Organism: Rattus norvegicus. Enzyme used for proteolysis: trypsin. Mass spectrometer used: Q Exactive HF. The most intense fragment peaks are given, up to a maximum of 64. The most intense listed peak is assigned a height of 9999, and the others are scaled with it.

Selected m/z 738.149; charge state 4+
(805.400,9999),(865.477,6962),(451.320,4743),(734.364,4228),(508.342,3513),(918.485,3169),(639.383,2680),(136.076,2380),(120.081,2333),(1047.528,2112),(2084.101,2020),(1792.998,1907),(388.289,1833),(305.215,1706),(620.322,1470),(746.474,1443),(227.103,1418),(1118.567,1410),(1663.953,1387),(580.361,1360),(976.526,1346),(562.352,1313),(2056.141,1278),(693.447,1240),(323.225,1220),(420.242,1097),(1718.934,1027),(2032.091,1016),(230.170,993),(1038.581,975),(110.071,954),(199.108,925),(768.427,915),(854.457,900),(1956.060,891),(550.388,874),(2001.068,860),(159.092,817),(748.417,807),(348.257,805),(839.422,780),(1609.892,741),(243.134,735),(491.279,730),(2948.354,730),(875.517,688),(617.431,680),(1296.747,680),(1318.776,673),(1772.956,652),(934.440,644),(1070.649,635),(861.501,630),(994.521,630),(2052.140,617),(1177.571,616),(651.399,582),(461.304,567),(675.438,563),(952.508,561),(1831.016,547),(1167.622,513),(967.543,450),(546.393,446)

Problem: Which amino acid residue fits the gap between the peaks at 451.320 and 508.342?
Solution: gap=57.022; residue=glycine (G); residue mass=57.021

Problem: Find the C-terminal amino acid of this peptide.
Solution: The residue is lysine (K).

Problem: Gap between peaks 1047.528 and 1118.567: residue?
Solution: The gap is 71.039, which matches alanine (A), residue mass 71.037.

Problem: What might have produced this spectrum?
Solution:
1. (tmtpro)-N(deam)AENAIEALK(tmtpro)EYEPEMGK(tmtpro) [confident]

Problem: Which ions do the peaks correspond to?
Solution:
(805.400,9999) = b(5)+,(865.477,6962) = y(5)+,(451.320,4743) = y(1)+,(734.364,4228) = b(4)+,(508.342,3513) = y(2)+,(918.485,3169) = b(6)+,(639.383,2680) = y(3)+,(136.076,2380) = imm. Y,(120.081,2333) = ?,(1047.528,2112) = b(7)+,(2084.101,2020) = ?,(1792.998,1907) = b(11)+,(388.289,1833) = ?,(305.215,1706) = whole tag,(620.322,1470) = b(3)+,(746.474,1443) = internal EALK(tmtpro),(227.103,1418) = internal EP,(1118.567,1410) = b(8)+,(1663.953,1387) = b(10)+,(580.361,1360) = ?,(976.526,1346) = ?,(562.352,1313) = internal K(tmtpro)E,(2056.141,1278) = ?,(693.447,1240) = ?,(323.225,1220) = ?,(420.242,1097) = b(1)+,(1718.934,1027) = y(9)+,(2032.091,1016) = y(12)+,(230.170,993) = ?,(1038.581,975) = ?,(110.071,954) = ?,(199.108,925) = internal EP-CO,(768.427,915) = y(4)+,(854.457,900) = internal K(tmtpro)EYE,(1956.060,891) = b(12)+,(550.388,874) = ?,(2001.068,860) = ?,(159.092,817) = ?,(748.417,807) = ?,(348.257,805) = ?,(839.422,780) = ?,(1609.892,741) = ?,(243.134,735) = internal IE,(491.279,730) = b(2)+,(2948.354,730) = ?,(875.517,688) = ?,(617.431,680) = internal ALK(tmtpro),(1296.747,680) = ?,(1318.776,673) = ?,(1772.956,652) = ?,(934.440,644) = ?,(1070.649,635) = ?,(861.501,630) = ?,(994.521,630) = y(6)+,(2052.140,617) = ?,(1177.571,616) = ?,(651.399,582) = ?,(461.304,567) = ?,(675.438,563) = internal LK(tmtpro)E,(952.508,561) = ?,(1831.016,547) = ?,(1167.622,513) = ?,(967.543,450) = ?,(546.393,446) = internal LK(tmtpro)

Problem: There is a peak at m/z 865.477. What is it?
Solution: m/z 865.477 corresponds to y(5)+, i.e. the last 5 residues (PEMGK), charge 1+.

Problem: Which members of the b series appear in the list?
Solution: b1, b2, b3, b4, b5, b6, b7, b8, b10, b11 and b12.

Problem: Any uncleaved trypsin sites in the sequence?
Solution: 1, after K10.